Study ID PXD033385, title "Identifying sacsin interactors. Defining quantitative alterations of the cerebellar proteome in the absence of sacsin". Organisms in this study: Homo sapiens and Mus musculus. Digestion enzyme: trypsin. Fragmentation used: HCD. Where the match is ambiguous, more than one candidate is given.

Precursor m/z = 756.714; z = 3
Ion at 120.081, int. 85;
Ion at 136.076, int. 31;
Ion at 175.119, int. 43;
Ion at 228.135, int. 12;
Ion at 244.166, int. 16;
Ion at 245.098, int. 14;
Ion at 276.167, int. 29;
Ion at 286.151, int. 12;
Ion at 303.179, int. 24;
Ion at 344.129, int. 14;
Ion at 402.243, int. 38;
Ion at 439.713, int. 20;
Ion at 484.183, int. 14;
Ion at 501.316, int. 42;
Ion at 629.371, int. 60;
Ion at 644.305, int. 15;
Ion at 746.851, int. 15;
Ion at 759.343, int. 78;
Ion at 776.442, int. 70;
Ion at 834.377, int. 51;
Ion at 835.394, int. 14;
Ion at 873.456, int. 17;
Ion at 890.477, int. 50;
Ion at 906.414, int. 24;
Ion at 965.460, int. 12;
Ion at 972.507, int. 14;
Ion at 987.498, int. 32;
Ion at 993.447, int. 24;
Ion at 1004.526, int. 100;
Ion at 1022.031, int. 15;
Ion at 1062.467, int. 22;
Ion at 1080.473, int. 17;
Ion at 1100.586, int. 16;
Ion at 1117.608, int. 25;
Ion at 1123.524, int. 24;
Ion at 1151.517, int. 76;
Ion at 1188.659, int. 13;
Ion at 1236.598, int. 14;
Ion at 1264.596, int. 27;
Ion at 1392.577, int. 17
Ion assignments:
175.119  y1
303.179  y2
402.243  y3
501.316  y4
629.371  y5
776.442  y6
890.477  y7
1004.526  y8
1117.608  y9
1188.659  y10
286.151  b2
759.343  b6
906.414  b7
993.447  b8
1080.473  b9
1151.517  b10
1264.596  b11
746.851  b13++
873.456  y7-NH3
987.498  y8-NH3
1100.586  y9-NH3
1062.467  b9-H2O
1123.524  a10
1236.598  a11
228.135  LN internal
120.081  Imm-F
Candidate: ERLMNDFSSALNNFQVVQR
Posterior probability: 0.99
Modified residues: none
Theoretical neutral mass: 2267.1117 Da
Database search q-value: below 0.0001
From protein: Syntaxin-12 (Stx12, Q9ER00)
Protein positions: 104-122
Organism: Mus musculus
Measured neutral mass: 2267.120 Da
Stretches of unproven order: E1-R2, L3-D6